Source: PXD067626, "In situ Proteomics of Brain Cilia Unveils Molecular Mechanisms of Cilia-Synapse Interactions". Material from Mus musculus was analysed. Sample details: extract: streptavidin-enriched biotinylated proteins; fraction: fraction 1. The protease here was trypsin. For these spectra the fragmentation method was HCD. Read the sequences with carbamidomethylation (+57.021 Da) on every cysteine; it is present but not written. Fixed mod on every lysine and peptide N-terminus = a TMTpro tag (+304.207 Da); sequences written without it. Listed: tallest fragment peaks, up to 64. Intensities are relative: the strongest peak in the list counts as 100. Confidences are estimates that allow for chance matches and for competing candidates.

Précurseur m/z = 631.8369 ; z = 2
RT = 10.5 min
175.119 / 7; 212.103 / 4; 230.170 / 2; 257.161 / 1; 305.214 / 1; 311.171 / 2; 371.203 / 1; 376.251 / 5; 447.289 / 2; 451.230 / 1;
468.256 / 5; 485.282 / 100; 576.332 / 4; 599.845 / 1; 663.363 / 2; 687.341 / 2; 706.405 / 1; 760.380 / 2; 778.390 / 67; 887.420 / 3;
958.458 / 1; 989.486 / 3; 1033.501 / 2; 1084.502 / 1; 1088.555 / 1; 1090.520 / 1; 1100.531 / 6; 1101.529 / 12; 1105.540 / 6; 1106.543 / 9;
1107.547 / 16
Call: AAESDPNVR
Certainty: 99%
Modified residues: only the fixed ones
Chemical formula: C46[13C]7H88N14[15N]2O19
Calculated monoisotopic mass: 1261.6587 Da
Precursor error: +0.4 ppm
Share of listed intensity explained: 77%
Backbone bonds with an ion: 7 of 8
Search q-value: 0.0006
Stretches of unproven order: P6-N7
Matched peaks: 175.119 -> y1, 485.282 -> y4, 687.341 -> y6, 887.420 -> y8, 376.251 -> b1, 447.289 -> b2, 576.332 -> b3, 663.363 -> b4, 778.390 -> b5, 989.486 -> b7, 1088.555 -> b8, 257.161 -> y2-NH3, 371.203 -> y3-NH3, 468.256 -> y4-NH3, 760.380 -> b5-H2O, 212.103 -> internal PN, 311.171 -> internal PNV, 305.214 -> tag ion